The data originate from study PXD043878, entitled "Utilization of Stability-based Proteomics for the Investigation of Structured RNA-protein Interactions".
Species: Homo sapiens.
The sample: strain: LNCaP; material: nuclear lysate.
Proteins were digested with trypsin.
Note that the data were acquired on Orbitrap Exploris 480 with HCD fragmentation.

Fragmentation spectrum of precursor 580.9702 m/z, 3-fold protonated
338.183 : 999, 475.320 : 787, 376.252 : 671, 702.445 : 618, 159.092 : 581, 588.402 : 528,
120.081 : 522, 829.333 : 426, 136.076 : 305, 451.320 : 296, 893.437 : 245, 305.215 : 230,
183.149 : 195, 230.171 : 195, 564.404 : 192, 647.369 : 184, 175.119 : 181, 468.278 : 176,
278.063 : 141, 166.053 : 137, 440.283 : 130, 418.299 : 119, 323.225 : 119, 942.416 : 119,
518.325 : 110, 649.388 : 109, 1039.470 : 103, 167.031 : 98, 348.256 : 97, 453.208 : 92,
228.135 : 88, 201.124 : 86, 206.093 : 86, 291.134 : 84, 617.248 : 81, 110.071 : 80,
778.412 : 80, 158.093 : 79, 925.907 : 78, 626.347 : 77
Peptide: [TMTpro]-AVLNPLC[Methylthio]QVDYR
Reliability: confident, 99%
PTMs: a TMTpro tag on the N-terminus and methylthio (MMTS) blocking on C7; Molecular formula: C70[13C]7H126N18[15N]2O21S2; Calculated mass: 1739.9023 Da; Bond coverage: 9 of 11; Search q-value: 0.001; Observed mass: 1739.889 Da; Residues whose order the peaks leave open: C7-V9
Assignments:
- imm(Y), 136.076
- y1-NH3, 158.093
- y1, 175.119
- int(LN), 228.135
- int(C[Methylthio]Q), 278.063
- intact tag, 305.215
- y2, 338.183
- a1, 348.256
- b1, 376.252
- y3, 453.208
- b2, 475.320
- b3, 588.402
- b4, 702.445
- y6, 829.333
- y7, 942.416
- y8, 1039.470